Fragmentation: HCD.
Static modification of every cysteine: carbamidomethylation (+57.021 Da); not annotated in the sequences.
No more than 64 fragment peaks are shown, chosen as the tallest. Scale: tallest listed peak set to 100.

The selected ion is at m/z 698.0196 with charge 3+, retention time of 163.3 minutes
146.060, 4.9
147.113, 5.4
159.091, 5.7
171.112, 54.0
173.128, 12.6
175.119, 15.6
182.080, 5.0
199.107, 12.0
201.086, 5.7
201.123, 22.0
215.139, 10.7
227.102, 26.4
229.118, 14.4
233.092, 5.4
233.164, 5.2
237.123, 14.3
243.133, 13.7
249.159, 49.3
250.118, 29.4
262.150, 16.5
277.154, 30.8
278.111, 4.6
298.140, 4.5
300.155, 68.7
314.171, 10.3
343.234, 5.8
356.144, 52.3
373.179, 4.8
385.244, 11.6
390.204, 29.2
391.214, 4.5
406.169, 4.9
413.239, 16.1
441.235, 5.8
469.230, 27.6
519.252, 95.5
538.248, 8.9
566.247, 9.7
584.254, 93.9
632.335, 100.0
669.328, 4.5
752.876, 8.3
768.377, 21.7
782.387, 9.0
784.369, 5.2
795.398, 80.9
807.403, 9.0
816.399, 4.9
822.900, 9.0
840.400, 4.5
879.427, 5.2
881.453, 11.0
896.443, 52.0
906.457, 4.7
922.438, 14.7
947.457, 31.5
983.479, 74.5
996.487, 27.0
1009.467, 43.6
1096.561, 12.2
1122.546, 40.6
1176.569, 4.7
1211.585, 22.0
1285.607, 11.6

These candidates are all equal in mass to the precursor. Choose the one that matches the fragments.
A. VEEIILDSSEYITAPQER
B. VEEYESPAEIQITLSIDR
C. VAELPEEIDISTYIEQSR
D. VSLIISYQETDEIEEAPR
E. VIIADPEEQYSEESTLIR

Option C.

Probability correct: 0.99
Fragment assignments: 171.112 is b2, 173.128 is internal IS-CO, 175.119 is y1, 199.107 is internal PE-CO, 201.086 is internal AE, 201.123 is internal IS, 215.139 is internal EL-CO, 227.102 is internal PE, 229.118 is internal ID, 243.133 is internal EL, 249.159 is internal YI-CO, 262.150 is y2, 277.154 is internal YI, 300.155 is b3, 314.171 is internal AEL, 356.144 is internal PEE, 373.179 is y3-NH3, 385.244 is a4, 390.204 is y3, 413.239 is b4, 469.230 is internal ELPE, 519.252 is y4, 584.254 is internal PEEID, 632.335 is y5, 768.377 is b7, 795.398 is y6, 840.400 is y14 2+, 879.427 is y7-NH3, 881.453 is b8, 896.443 is y7, 983.479 is y8, 996.487 is b9, 1096.561 is y9, 1211.585 is y10